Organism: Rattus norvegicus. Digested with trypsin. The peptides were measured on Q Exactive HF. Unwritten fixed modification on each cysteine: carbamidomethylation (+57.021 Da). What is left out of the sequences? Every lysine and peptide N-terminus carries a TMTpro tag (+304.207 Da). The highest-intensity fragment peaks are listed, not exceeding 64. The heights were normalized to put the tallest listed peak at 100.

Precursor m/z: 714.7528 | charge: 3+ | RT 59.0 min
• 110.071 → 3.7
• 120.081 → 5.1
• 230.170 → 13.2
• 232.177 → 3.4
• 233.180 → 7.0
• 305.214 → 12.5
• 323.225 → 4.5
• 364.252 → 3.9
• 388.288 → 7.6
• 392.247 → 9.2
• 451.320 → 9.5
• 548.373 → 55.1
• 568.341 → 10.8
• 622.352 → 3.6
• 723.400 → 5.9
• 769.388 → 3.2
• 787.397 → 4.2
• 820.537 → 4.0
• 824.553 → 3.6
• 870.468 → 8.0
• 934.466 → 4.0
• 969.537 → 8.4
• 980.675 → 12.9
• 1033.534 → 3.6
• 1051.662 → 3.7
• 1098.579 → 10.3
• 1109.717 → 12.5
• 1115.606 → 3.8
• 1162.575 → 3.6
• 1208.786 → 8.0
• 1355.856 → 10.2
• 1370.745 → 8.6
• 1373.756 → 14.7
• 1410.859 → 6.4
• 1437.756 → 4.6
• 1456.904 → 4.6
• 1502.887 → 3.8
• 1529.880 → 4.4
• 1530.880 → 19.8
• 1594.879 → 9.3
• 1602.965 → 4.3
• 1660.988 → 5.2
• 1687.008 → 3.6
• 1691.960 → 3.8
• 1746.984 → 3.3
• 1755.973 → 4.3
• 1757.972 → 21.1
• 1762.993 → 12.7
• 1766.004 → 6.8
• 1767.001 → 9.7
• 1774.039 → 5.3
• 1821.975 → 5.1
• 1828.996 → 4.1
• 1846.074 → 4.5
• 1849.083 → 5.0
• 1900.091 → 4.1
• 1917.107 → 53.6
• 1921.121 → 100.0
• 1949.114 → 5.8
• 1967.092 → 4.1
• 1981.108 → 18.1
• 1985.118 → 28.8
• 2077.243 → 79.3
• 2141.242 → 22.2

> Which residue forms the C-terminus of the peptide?
K, that is, lysine.

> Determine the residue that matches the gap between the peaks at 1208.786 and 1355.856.
The interval measures 147.070 and matches phenylalanine (F), residue mass 147.068.

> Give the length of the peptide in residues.
Residues: 10.

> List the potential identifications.
SM[Oxidation]FTFVEKPK
Conf.: 99%

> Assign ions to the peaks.
120.081,imm(F)
305.214,tag ion
364.252,a1
392.247,b1
451.320,y1
548.373,y2
622.352,b3-CH4SO
723.400,b4-CH4SO
769.388,b4-H2O
787.397,b4
870.468,b5-CH4SO
934.466,b5
969.537,b6-CH4SO
980.675,y3
1033.534,b6
1098.579,b7-CH4SO
1109.717,y4
1162.575,b7
1208.786,y5
1355.856,y6
1456.904,y7
1530.880,b8-CH4SO
1594.879,b8
1687.008,y9-CH4SO